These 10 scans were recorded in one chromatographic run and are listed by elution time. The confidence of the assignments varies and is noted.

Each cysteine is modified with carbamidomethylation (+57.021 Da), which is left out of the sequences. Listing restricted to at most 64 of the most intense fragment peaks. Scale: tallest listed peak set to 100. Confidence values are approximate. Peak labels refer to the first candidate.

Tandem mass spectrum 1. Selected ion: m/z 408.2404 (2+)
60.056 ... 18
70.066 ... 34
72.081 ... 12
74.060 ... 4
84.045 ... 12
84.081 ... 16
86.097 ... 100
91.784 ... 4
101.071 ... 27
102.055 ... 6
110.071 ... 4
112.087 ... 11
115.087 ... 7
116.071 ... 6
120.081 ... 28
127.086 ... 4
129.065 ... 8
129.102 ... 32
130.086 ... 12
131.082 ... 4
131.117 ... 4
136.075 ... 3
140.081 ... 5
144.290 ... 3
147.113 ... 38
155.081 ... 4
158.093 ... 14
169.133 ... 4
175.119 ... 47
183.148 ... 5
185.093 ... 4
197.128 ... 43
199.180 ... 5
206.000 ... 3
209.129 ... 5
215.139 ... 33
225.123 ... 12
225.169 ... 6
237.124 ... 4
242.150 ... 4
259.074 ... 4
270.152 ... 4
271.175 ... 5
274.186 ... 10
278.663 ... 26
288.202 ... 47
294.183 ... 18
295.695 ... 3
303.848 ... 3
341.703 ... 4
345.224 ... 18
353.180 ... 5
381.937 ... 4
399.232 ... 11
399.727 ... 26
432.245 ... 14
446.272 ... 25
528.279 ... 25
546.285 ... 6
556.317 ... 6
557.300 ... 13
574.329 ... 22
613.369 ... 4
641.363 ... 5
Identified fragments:
y1 +R	175.119
y2 +L	288.202
y3 +G	345.224
y6 +TGA	574.329
b2 +QL	242.150
b6	528.279
b7 +L	641.363
y1-NH3	158.093
y2-NH3	271.175
y6-H2O	556.317
y6-NH3	557.300
y6-H2O 2+	278.663
b2-NH3	225.123
a1	101.071
a7	613.369
precursor-H2O 2+	399.232
precursor-NH3 2+	399.727
internal GA	129.065
internal LT-H2O	197.128
internal LT	215.139
imm(T)	74.060
imm(Q-NH3)	84.045
imm(L/I)	86.097
imm(R-NH3)	112.087
Rank 1: QLTGAGLR (confidence 90%)

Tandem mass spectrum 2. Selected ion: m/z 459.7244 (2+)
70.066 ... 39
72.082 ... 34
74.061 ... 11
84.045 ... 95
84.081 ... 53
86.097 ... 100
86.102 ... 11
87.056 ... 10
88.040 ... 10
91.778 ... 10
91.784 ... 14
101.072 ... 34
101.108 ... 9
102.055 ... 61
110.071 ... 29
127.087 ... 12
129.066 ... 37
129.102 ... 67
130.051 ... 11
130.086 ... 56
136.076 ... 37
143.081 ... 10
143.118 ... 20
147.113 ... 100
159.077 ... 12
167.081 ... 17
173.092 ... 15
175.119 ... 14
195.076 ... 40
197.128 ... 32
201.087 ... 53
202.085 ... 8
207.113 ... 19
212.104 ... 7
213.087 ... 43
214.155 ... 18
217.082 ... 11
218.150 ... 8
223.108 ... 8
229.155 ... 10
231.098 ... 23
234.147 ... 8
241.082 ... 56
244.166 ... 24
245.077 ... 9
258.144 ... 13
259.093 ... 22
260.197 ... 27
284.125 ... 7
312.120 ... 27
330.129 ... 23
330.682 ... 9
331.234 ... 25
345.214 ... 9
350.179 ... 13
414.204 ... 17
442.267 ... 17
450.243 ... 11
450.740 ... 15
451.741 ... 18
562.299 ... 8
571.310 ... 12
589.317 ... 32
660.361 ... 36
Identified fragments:
y1 +K	147.113
y2 +L	260.197
y3 +A	331.234
y5 +EE	589.317
y6 +A	660.361
y6 2+	330.682
b2 +EE	259.093
b3 +A	330.129
y1-H2O	129.102
y1-NH3	130.086
y4-H2O	442.267
y5-H2O	571.310
b2-H2O	241.082
b3-H2O	312.120
a1	102.055
a2	231.098
imm(E-H2O)	84.045
imm(K-NH3)	84.081
imm(L/I)	86.097
imm(K)	101.108
Rank 1: EEAEEALK (confidence 99%)

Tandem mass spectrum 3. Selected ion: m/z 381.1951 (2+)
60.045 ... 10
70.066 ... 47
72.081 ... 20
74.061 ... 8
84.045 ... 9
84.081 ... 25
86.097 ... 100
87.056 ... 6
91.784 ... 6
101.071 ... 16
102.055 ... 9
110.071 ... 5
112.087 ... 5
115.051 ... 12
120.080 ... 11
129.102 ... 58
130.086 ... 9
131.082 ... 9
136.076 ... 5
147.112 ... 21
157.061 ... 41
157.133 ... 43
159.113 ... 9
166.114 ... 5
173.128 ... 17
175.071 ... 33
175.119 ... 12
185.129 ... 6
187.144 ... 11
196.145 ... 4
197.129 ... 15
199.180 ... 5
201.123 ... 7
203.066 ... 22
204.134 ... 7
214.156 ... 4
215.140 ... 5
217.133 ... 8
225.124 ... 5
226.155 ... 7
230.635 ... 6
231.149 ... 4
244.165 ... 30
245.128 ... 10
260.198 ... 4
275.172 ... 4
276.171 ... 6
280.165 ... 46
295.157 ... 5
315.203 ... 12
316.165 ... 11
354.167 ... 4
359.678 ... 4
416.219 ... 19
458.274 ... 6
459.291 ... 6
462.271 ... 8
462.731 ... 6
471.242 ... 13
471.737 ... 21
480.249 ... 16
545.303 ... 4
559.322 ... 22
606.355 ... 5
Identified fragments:
y1 +K	147.112
y2 +P	244.165
y3 +A	315.203
y4 +F	462.271
y5 +P	559.322
y5 2+	280.165
b2 +SD	203.066
y1-H2O	129.102
y1-NH3	130.086
y2-H2O	226.155
a1	60.045
a2	175.071
internal PFA	316.165
imm(P)	70.066
imm(K-NH3)	84.081
imm(F)	120.080
Rank 1: SDPFAPK (confidence 99%)

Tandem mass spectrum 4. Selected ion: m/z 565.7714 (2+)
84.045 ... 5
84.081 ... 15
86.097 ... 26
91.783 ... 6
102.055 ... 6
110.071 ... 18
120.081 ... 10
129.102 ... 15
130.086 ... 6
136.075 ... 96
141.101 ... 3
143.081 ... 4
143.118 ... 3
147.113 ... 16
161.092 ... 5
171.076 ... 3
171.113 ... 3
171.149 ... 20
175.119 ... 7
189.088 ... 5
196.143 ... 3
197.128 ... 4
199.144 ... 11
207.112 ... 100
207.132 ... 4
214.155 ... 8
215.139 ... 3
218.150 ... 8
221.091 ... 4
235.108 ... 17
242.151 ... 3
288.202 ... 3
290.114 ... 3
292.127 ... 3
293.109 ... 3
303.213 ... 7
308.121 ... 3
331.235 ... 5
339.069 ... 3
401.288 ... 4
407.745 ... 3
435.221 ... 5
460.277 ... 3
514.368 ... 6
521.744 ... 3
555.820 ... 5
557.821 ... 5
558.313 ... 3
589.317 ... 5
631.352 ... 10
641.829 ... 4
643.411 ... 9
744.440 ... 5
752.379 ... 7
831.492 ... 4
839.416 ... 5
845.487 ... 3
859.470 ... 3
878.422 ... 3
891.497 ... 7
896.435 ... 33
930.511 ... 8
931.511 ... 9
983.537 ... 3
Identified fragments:
y1 +K	147.113
y2 +A	218.150
y3 +L	331.235
y4 +E	460.277
y5 +E	589.317
y6 +Y	752.379
y7 +S	839.416
y8 +G	896.435
b2 +AY	235.108
b3 +G	292.127
y1-H2O	129.102
y1-NH3	130.086
y8-H2O	878.422
y9-NH3 2+	521.744
a2	207.112
internal YG	221.091
internal YGS-H2O	290.114
internal YGS	308.121
imm(E-H2O)	84.045
imm(K-NH3)	84.081
imm(L/I)	86.097
imm(E)	102.055
imm(Y)	136.075
Rank 1: AYGSYEELAK (confidence 99%)

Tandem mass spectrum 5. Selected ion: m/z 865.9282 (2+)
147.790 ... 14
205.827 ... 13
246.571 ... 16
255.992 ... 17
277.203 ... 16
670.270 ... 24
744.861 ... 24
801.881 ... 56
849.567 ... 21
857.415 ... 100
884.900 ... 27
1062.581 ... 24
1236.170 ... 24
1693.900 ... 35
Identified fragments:
b8	857.415
Rank 1: VCEIQAGVRGCWPAK (confidence 60%)

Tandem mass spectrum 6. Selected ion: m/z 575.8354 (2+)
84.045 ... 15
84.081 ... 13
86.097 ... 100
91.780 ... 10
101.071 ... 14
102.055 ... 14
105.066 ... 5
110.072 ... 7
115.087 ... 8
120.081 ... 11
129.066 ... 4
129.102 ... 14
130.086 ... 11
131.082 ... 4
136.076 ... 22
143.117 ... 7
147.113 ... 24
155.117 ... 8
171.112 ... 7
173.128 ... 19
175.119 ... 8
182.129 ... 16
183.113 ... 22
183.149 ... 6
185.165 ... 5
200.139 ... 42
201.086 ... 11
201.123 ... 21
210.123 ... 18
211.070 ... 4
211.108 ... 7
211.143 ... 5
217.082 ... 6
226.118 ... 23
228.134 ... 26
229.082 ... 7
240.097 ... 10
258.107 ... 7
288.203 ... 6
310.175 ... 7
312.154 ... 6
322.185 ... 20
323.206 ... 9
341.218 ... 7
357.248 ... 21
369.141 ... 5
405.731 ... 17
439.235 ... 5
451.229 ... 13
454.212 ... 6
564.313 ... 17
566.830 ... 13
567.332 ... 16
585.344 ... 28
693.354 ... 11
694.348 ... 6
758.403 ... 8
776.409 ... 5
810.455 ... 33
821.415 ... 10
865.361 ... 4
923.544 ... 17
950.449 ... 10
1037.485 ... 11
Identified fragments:
y1 +K	147.113
y3 +PI	357.248
y5 +PM	585.344
y7 +PQ	810.455
y7 2+	405.731
y8 +L	923.544
b2 +QV	228.134
b3 +L	341.218
y1-H2O	129.102
y1-NH3	130.086
b2-H2O	210.123
b2-NH3	211.108
b3-H2O	323.206
b7-H2O	776.409
a1	101.071
a2	200.139
precursor-H2O 2+	566.830
internal LP-CO	183.149
internal LP	211.143
internal PQ	226.118
internal PMPI	439.235
internal PQPM	454.212
imm(Q-NH3)	84.045
imm(K-NH3)	84.081
imm(L/I)	86.097
precursor-H2O 2+ M+1	567.332
Rank 1: QVLPQPMPIK (confidence 99%)
Likely co-fragmented peptide: LSEQELEFR (2+, m/z 575.79): y1 175.119, b2 201.123, y2 322.185, y3 451.229, y4 564.313, y5 693.354, y6 821.415, y8 1037.485

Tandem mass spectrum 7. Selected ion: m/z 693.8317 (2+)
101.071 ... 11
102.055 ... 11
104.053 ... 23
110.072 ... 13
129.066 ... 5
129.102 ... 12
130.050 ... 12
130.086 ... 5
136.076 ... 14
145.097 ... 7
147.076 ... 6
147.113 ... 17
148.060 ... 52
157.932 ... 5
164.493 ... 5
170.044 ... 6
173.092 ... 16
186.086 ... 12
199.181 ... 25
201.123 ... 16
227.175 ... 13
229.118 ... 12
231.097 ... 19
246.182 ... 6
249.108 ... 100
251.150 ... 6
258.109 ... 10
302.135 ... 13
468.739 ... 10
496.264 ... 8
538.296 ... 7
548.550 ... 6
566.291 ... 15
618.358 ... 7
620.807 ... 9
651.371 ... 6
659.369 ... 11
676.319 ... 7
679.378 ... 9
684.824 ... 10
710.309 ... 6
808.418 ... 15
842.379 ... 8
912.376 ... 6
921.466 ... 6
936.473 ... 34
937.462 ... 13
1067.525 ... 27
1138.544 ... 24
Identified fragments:
y1 +E	148.060
y2 +T	249.108
b2 +LL	227.175
b5 +SDH	566.291
b6 +I	679.378
b7 +E	808.418
b8 +Q	936.473
b8 2+	468.739
b9 +M	1067.525
b10 +A	1138.544
y1-H2O	130.050
y2-H2O	231.097
y3-H2O	302.135
a2	199.181
a5	538.296
precursor-H2O 2+	684.824
internal AT-CO	145.097
internal AT	173.092
internal LS	201.123
internal HI	251.150
internal EQ	258.109
imm(Q)	101.071
imm(E)	102.055
imm(M)	104.053
imm(H)	110.072
Rank 1: LLSDHIEQMATE (confidence 99%)

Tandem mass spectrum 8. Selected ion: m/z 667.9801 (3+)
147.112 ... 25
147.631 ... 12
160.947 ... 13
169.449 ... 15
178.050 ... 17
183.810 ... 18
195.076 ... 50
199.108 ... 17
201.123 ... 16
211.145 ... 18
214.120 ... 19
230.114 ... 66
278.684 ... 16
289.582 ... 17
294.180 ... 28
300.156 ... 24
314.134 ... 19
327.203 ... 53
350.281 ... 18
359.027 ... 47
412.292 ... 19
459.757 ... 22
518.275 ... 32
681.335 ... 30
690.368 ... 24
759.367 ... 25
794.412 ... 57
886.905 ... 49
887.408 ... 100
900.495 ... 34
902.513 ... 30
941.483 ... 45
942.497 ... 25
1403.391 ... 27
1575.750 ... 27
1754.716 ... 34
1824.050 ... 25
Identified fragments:
y1 +K	147.112
y2 +F	294.180
y4 +SH	518.275
y5 +Y	681.335
y6 +I	794.412
y7 +F	941.483
y14 2+	886.905
b2 +TQ	230.114
internal PTD	314.134
y14 2+ M+1	887.408
Rank 1: TQPTDEEM[Oxidation]LFIYSHFK (confidence 90%)

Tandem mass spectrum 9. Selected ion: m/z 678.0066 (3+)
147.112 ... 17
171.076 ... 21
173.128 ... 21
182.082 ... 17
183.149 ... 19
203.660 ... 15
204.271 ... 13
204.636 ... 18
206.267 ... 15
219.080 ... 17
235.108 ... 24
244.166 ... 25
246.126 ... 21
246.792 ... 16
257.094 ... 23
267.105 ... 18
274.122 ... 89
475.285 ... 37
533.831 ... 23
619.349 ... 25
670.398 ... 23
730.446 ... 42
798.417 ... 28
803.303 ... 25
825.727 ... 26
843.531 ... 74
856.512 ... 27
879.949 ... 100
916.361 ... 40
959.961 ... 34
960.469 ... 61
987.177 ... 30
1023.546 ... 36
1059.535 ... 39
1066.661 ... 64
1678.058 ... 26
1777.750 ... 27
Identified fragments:
y1 +K	147.112
y5	475.285
y8 +GVV	730.446
y9 +L	843.531
y15 2+	798.417
y16 2+ +Y	879.949
y17 2+ +C	959.961
b2 +IC	274.122
a2	246.126
y17 2+ M+1	960.469
Rank 1: ICYEEDEHILGVVGGTLK (confidence 90%)

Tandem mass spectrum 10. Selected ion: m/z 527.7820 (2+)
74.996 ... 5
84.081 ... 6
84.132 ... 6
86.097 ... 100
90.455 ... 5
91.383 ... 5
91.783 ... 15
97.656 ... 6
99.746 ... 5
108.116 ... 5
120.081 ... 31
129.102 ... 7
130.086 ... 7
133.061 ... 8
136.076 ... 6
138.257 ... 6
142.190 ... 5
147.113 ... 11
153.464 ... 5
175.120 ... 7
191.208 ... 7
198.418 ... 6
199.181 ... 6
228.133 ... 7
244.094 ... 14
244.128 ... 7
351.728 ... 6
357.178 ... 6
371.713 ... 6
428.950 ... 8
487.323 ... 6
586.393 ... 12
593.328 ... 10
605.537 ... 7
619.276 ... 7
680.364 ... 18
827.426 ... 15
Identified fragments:
y1 +K	147.113
y5	593.328
y6 +S	680.364
y7 +F	827.426
b3 +GGI	228.133
y1-H2O	129.102
y1-NH3	130.086
imm(K-NH3)	84.081
imm(L/I)	86.097
imm(F)	120.081
Rank 1: GGIFSADFLK (confidence 90%)

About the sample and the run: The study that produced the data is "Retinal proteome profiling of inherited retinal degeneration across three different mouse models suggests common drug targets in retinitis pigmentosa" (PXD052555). The sample analysed here came from Mus musculus. Retinal proteomes of inherited retinal degeneration mouse models were compared with age- and sex-matched wild-type mice to find shared disease pathways and possible drug targets in retinitis pigmentosa. This set holds the rd10 cohort reared in darkness to postnatal day 28, then moved to cyclic light and sampled at postnatal day 38, with 6 rd10 and 6 wild-type retinas analysed by data-dependent acquisition. Experimental condition: material: retina; genotype: Pde6b rd10 homozygous; health: retinitis pigmentosa model; time: postnatal day 38; setting: dark rearing to postnatal day 28, then cyclic light rearing for 9 days; sex: male. Digestion of the proteins employed trypsin. Peptides were fragmented with HCD and the spectra were recorded on Q Exactive.